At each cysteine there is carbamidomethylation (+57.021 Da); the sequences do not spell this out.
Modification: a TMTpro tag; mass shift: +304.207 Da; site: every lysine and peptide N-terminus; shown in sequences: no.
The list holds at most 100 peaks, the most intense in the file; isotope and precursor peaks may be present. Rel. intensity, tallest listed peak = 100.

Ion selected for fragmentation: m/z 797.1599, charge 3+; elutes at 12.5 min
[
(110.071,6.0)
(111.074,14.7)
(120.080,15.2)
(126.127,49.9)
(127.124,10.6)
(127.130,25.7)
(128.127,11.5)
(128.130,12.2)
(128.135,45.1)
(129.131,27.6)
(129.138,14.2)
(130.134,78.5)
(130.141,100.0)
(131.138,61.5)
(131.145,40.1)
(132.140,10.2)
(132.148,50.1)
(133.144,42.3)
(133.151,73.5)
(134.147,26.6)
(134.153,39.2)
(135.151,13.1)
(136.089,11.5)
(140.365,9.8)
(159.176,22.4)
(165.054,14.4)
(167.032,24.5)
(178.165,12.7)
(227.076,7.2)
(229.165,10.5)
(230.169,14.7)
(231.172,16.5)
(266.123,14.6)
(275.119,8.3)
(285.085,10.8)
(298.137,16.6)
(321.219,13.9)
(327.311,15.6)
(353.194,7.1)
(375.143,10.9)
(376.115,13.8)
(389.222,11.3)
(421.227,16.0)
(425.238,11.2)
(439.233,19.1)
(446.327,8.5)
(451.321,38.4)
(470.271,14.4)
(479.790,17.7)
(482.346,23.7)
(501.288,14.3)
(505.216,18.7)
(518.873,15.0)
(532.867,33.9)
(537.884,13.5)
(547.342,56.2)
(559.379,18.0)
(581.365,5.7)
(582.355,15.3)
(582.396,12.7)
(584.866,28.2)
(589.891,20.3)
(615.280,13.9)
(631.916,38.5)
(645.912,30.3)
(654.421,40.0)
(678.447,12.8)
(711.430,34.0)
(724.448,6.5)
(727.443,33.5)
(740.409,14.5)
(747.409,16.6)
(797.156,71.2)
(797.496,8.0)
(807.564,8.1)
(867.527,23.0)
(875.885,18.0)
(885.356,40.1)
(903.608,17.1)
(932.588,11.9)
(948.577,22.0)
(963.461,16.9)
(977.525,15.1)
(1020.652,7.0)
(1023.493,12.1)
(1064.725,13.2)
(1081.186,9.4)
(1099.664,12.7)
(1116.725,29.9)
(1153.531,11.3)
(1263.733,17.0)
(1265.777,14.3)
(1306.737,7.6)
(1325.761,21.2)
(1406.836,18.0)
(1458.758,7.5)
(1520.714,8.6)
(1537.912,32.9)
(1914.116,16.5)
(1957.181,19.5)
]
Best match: LKLTPEYLQLMK, 98%
PTMs: only the fixed ones
Calculated mass: 2388.4636 Da
Mass error: -2.4 ppm
Backbone bonds with an ion: 6 of 11
Protein match: Erlin-2 (ERLIN2, O94905)
Species: Homo sapiens
Neutral mass: 2388.458 Da
Order not shown by the fragments: L1-L3, P5-E6, L8-L10
Fragment matches: [(126.13, "reporter ion"), (127.12, "reporter ion"), (127.13, "reporter ion"), (128.13, "reporter ion"), (128.13, "reporter ion"), (128.14, "reporter ion"), (129.13, "reporter ion"), (129.14, "reporter ion"), (130.13, "reporter ion"), (130.14, "reporter ion"), (131.14, "reporter ion"), (131.15, "reporter ion"), (132.14, "reporter ion"), (132.15, "reporter ion"), (133.14, "reporter ion"), (133.15, "reporter ion"), (134.15, "reporter ion"), (134.15, "reporter ion"), (135.15, "reporter ion"), (451.32, "y1"), (482.35, "b3(2+)"), (532.87, "b4(2+)"), (582.36, "y2"), (645.91, "b6(2+)"), (727.44, "b7(2+)"), (797.16, "parent(3+)"), (797.50, "parent(3+) 13C"), (1064.73, "b4"), (1099.66, "y6"), (1325.76, "y8")]

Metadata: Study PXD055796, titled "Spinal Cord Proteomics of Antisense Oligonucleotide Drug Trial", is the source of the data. The sample originates from Homo sapiens. Sample details: run type: fraction series; material: spinal cord tissue; extract: high-pH reversed-phase peptide fraction; fraction: 49. Digestion of the proteins employed trypsin. Spectra from Orbitrap Astral, fragmentation method HCD.